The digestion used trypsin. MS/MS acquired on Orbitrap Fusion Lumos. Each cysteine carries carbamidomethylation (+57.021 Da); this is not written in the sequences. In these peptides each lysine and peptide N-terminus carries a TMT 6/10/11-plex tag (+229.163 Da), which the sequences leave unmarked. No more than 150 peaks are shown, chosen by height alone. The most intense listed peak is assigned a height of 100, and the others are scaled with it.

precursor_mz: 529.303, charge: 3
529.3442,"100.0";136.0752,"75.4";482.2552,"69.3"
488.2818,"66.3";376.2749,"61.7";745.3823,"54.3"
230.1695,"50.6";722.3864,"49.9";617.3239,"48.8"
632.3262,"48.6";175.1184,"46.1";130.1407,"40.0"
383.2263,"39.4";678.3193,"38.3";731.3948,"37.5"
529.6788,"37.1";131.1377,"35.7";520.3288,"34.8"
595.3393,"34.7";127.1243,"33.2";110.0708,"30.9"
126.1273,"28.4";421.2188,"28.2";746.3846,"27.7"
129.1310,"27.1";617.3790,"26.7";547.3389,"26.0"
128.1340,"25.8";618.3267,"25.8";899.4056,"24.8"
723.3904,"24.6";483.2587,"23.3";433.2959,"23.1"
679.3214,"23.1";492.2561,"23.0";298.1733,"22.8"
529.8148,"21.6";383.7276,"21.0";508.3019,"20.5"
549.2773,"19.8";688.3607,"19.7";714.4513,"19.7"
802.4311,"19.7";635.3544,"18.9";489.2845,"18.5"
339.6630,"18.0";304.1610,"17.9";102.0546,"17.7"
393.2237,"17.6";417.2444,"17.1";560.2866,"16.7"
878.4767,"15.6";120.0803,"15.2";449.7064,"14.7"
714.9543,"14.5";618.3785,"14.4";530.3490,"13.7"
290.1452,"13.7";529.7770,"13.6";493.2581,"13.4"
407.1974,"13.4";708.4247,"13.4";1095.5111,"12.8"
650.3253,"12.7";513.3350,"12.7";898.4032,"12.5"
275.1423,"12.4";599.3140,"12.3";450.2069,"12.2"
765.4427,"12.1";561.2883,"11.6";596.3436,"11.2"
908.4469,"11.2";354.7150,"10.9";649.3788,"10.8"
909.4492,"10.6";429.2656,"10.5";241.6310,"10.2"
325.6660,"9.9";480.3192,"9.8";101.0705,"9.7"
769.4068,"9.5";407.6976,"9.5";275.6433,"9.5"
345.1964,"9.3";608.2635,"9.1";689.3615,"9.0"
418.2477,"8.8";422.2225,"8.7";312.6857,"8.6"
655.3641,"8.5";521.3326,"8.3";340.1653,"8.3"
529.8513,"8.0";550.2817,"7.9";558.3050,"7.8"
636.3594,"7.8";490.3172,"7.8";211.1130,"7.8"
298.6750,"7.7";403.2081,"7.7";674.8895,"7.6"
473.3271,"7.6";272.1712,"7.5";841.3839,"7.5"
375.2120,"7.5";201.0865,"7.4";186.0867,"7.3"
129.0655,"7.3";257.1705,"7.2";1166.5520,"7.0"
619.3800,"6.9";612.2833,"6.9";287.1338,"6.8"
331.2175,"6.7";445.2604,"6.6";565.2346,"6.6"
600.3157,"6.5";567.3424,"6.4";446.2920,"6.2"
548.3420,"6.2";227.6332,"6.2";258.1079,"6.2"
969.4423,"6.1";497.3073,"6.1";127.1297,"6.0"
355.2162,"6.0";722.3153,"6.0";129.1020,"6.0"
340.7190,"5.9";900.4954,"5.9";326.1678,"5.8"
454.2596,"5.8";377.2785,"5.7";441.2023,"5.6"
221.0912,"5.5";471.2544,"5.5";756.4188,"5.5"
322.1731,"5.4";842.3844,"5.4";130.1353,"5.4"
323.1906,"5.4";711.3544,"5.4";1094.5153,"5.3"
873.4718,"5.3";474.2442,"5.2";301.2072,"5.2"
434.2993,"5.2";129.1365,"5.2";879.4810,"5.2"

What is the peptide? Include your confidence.
DHLLGVSDSGK, probability 0.99

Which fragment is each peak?
110.0708 [imm(H)]; 126.1273 [reporter ion]; 127.1243 [reporter ion]; 127.1297 [reporter ion]; 128.1340 [reporter ion]; 129.1310 [reporter ion]; 129.1365 [reporter ion]; 130.1353 [reporter ion]; 130.1407 [reporter ion]; 131.1377 [reporter ion]; 230.1695 [tag ion]; 241.6310 [b2++]; 298.1733 [b3++]; 298.6750 [b3++ 13C]; 345.1964 [b1]; 354.7150 [b4++]; 355.2162 [b4++ 13C]; 376.2749 [y1]; 377.2785 [y1 13C]; 383.2263 [b5++]; 383.7276 [b5++ 13C]; 433.2959 [y2]; 434.2993 [y2 13C]; 454.2596 [a2]; 482.2552 [b2]; 483.2587 [b2 13C]; 520.3288 [y3]; 521.3326 [y3 13C]; 567.3424 [a3]; 595.3393 [b3]; 596.3436 [b3 13C]; 635.3544 [y4]; 636.3594 [y4 13C]; 708.4247 [b4]; 722.3864 [y5]; 723.3904 [y5 13C]; 765.4427 [b5]; 878.4767 [y7]; 879.4810 [y7 13C]

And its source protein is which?
Guanine deaminase (GDA, A0ABI7ZYE9), residues 31 to 41.

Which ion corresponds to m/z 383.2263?
Ion b5++ is the peak at m/z 383.2263: the first 5 residues (DHLLG), charge 2+.

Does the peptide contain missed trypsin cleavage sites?
Zero.

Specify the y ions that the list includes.
y1, y2, y3, y4, y5 and y7.